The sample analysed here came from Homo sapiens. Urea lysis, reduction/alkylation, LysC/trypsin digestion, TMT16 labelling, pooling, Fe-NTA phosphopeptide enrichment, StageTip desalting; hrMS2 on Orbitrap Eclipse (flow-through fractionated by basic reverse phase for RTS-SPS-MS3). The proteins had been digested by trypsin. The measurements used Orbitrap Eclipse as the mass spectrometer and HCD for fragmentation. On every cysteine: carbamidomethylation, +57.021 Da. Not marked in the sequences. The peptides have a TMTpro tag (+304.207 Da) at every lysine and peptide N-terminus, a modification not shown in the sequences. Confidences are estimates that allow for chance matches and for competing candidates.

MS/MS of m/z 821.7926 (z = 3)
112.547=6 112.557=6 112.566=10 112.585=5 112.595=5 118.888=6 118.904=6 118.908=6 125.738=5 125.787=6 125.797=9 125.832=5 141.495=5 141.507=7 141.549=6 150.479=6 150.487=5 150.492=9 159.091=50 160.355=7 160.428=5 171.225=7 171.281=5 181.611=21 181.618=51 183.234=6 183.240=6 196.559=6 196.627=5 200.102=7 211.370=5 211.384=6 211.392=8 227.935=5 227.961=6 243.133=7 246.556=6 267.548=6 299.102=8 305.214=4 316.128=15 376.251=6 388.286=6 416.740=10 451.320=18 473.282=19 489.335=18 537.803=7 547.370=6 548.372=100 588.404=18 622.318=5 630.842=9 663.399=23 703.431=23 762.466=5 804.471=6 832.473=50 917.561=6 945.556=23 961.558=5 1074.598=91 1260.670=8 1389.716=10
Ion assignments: 451.32 y1 +K; 548.37 y2 +P; 663.40 y3 +D; 762.47 y4 +V; 961.56 y6 +AQ; 376.25 b1 +A; 489.34 b2 +L; 588.40 b3 +V; 703.43 b4 +D; 832.47 b5 +E; 945.56 b6 +L; 1074.60 b7 +E; 1260.67 b8 +W; 1389.72 b9 +E; 917.56 a6; 200.10 int(AQ); 243.13 int(EL); 316.13 int(EW); 159.09 imm(W); 305.21 whole tag
Match: ALVDELEWEIAQVDPK [0.99]
Formula: C100[13C]14H181N21[15N]4O34
Theoretical neutral mass: 2462.3554 Da
Error: +0.2 ppm
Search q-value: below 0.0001
Order not fixed by the main ion series: A11-Q12